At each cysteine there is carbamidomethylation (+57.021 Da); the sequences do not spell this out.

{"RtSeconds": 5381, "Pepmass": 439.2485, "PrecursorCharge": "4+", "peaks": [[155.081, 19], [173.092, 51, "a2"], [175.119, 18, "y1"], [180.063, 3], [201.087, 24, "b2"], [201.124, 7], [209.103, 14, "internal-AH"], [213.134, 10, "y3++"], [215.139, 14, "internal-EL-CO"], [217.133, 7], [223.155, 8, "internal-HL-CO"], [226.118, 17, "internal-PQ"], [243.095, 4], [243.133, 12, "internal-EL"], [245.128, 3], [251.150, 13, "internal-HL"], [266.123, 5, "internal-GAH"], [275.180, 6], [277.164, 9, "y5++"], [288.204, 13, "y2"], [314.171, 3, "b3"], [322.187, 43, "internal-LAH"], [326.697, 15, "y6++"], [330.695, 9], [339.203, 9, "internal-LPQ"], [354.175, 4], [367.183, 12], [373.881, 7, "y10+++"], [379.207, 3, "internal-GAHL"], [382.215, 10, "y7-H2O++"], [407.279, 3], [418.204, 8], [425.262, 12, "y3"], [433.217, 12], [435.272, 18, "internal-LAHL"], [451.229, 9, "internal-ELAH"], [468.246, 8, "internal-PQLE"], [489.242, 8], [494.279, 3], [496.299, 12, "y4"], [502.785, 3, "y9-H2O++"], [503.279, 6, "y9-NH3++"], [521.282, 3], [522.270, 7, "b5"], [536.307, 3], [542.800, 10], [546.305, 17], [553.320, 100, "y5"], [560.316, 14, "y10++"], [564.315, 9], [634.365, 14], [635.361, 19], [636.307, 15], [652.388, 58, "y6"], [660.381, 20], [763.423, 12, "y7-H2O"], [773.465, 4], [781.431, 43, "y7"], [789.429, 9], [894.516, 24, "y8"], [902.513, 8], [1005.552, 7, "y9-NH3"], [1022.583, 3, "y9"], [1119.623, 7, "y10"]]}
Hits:
1) AELAHLPQLEVGAHLR (99%)
PTMs: none
Monoisotopic mass: 1752.9635 Da
Error: +0.8 ppm
Explained intensity: 73%
Cleavages seen: 13 of 15
Protein match: Peptidyl-prolyl cis-trans isomerase (B9G79_16630, A0A1Z3NCB3)
Protein positions: 78-93

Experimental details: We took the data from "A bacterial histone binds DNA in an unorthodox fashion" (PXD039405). Recorded for this sample: organism: Bdellovibrio bacteriovorus; material: cells; extract: whole cell extract; method: Q Exactive, HCD, 120 min gradient. Cleavage enzyme: trypsin. Fragmentation by HCD.